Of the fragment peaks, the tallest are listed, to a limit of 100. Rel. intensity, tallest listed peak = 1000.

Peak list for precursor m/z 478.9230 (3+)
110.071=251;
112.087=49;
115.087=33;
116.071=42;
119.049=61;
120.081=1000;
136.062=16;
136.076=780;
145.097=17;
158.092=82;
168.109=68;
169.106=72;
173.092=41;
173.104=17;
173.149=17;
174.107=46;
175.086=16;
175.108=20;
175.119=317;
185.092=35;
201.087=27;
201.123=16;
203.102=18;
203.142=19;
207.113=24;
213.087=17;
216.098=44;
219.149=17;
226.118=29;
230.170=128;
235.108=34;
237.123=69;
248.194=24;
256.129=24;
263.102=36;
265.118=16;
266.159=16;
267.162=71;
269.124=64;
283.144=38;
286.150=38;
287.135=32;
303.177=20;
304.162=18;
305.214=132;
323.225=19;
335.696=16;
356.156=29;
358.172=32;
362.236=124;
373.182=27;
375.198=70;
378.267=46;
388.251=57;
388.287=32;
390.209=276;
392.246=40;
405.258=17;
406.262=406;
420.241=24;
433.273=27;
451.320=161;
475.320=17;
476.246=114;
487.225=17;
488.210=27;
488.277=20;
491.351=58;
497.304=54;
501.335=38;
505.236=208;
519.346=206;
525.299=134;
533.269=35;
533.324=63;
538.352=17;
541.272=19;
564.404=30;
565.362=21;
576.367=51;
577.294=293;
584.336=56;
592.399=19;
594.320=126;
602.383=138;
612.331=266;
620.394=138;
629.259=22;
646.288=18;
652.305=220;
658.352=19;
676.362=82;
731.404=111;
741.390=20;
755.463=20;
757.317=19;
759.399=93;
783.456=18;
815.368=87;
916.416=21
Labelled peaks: 175.119: y1 +R, 303.177: y2 +Q, 390.209: y3 +S, 505.236: y4 +D, 652.305: y5 +F, 815.368: y6 +Y, 916.416: y7 +T, 406.262: b1 +(+304.21)-T, 519.346: b2 +I, 620.394: b3 +T, 783.456: b4 +Y, 158.092: y1-NH3, 286.150: y2-NH3, 373.182: y3-NH3, 487.225: y4-H2O, 488.210: y4-NH3, 501.335: b2-H2O, 602.383: b3-H2O, 378.267: a1, 491.351: a2, 592.399: a3, 755.463: a4, 216.098: internal SQ, 235.108: internal FD-CO, 237.123: internal TY-CO, 263.102: internal FD, 265.118: internal TY, 112.087: immonium R-NH3, 120.081: immonium F, 136.076: immonium Y, 305.214: intact tag
Match: (+304.21)-TITYFDSQR
How sure: 99%
Mods: a TMTpro tag on the N-terminus | Calculated monoisotopic mass: 1433.7475 Da | Matched intensity: 55% | Cleavages seen: 8 of 8 | Taxon: Homo sapiens | Neutral mass: 1433.747 Da

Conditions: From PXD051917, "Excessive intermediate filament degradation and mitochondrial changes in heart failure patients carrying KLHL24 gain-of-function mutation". organism=Homo sapiens. Proteins were digested with trypsin. Instrument: Orbitrap Exploris 480, HCD.